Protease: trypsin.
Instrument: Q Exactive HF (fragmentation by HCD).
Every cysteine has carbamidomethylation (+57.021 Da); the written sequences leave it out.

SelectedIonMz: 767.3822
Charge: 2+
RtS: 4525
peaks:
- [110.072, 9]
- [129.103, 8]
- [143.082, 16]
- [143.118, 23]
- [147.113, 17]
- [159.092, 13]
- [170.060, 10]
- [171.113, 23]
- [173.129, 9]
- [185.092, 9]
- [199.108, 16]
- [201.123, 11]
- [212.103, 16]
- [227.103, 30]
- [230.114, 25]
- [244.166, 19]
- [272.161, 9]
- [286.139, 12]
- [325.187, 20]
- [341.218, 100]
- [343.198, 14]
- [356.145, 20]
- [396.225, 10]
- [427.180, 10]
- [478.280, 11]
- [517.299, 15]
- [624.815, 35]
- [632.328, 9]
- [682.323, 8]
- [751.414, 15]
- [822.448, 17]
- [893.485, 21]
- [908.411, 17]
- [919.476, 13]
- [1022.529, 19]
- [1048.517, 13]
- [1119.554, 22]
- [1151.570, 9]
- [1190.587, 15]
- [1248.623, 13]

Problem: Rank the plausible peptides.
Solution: GLDPEEAASSVHPPK
Confidence: 99%

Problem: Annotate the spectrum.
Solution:
110.072,imm(H)
129.103,y1-H2O
143.082,int AA
143.118,a2
147.113,y1
171.113,b2
199.108,int PE-CO
212.103,int AAS-H2O
227.103,int PE
230.114,int AAS
244.166,y2
286.139,b3
341.218,y3
356.145,int PEE
427.180,int PEEA
478.280,y4
624.815,y12^2
682.323,y13^2
751.414,y7
822.448,y8
893.485,y9
1022.529,y10
1151.570,y11
1248.623,y12

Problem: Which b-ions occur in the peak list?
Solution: b2 and b3.

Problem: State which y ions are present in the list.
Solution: y1, y2, y3, y4, y7, y8, y9, y10, y11, y12 and y13.

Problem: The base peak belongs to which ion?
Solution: At m/z 341.218: y3, corresponding to the last 3 residues (PPK), charge 1+.

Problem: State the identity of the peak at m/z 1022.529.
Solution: You are looking at y10 at m/z 1022.529, which corresponds to the last 10 residues (EAASSVHPPK), charge 1+.